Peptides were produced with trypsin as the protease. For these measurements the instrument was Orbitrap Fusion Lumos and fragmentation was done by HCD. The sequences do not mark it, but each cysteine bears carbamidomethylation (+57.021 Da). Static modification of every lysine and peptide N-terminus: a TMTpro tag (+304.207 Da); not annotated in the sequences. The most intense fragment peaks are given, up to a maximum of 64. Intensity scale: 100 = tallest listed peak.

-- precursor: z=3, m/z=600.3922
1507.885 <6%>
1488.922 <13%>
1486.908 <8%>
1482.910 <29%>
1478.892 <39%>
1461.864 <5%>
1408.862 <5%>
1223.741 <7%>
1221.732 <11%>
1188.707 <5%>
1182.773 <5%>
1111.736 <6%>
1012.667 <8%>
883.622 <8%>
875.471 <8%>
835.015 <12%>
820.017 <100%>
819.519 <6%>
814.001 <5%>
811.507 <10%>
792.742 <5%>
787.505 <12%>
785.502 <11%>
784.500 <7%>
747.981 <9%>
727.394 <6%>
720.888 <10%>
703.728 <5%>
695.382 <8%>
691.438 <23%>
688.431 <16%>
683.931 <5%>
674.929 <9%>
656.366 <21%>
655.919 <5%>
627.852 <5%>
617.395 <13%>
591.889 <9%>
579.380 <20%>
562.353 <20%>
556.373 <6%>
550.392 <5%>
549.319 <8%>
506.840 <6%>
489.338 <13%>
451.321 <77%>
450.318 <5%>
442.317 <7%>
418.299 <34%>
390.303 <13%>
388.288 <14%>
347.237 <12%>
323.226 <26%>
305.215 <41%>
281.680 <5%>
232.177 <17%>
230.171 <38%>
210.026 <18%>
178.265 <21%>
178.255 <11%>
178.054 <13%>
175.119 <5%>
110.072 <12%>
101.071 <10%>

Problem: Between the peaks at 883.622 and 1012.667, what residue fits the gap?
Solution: The residue matching the gap of 129.045 is glutamate (E), residue mass 129.043.

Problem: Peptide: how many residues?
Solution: Residue count: 8.

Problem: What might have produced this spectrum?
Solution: IAQAVEKK, very high, 99%

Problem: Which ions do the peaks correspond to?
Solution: 101.071 (Q immonium), 305.215 (tag ion), 390.303 (a(1)), 418.299 (b(1)), 442.317 (y(2)^2), 451.321 (y(1)), 489.338 (b(2)), 506.840 (y(3)^2), 556.373 (y(4)^2), 591.889 (y(5)^2), 617.395 (b(3)), 655.919 (y(6)^2), 674.929 (b(7)^2), 688.431 (b(4)), 691.438 (y(7)^2), 787.505 (b(5)), 883.622 (y(2)), 1012.667 (y(3)), 1111.736 (y(4)), 1182.773 (y(5))

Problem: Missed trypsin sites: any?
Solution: missed=1; after K7.

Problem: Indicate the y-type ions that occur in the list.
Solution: y1, y2, y3, y4, y5, y6 and y7.

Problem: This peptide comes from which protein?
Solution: Beta-enolase (Eno3, P21550), residues 328 to 335.

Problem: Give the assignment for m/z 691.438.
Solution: At m/z 691.438: y(7)^2, corresponding to the last 7 residues (AQAVEKK), charge 2+.